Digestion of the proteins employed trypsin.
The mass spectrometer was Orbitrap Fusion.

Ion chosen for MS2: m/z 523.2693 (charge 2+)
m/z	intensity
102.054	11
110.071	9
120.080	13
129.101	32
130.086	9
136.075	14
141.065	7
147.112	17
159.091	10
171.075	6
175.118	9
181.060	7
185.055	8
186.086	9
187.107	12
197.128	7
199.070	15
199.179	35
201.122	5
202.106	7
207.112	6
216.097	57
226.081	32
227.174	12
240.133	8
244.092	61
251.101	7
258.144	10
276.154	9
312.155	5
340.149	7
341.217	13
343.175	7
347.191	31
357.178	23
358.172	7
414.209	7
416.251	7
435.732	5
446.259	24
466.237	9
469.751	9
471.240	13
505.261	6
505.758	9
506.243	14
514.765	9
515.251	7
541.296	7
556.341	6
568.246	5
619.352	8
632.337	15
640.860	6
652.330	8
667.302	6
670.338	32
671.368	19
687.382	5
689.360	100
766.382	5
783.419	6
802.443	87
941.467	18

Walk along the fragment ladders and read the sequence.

From precursor m/z 523.2693 and charge 2+, the neutral mass comes to 1044.524 Da.

y series, C-terminal residue first, counted from water plus a proton (19.018):
y1 147.112: +128.094 = K
y2 276.154: +129.042 = E
y3 347.191: +71.037 = A
y4 446.259: +99.068 = V
y5 632.337: +186.078 = W
y6 689.360: +57.023 = G
y7 802.443: +113.083 = L/I
How far from the last y ion to MH+? 243.09 = a gap, perhaps D + Q, or E + N, or G + W

b ions, from the N-terminus, starting at a proton (1.007):
b2 244.092: +243.085 = a gap, perhaps D + Q, or E + N, or G + W
b3 357.178: +113.086 = L/I

These steps get as far as <gap 243.085>LGWVAEK, leaving the gaps open. Read L as L or I.

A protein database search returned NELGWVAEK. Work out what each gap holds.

- NE: calculated 243.086, observed 243.085
Its calculated mass is 1044.524 Da, and the precursor gives 1044.524.

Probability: 99%
Fragment matches: 102.054 [imm(E)], 129.101 [y(1)-H2O], 130.086 [y(1)-NH3], 147.112 [y(1)], 159.091 [imm(W)], 216.097 [a(2)], 226.081 [b(2)-H2O], 244.092 [b(2)], 258.144 [y(2)-H2O], 276.154 [y(2)], 340.149 [b(3)-NH3], 343.175 [internal-GWV], 347.191 [y(3)], 357.178 [b(3)], 446.259 [y(4)], 632.337 [y(5)], 689.360 [y(6)], 802.443 [y(7)]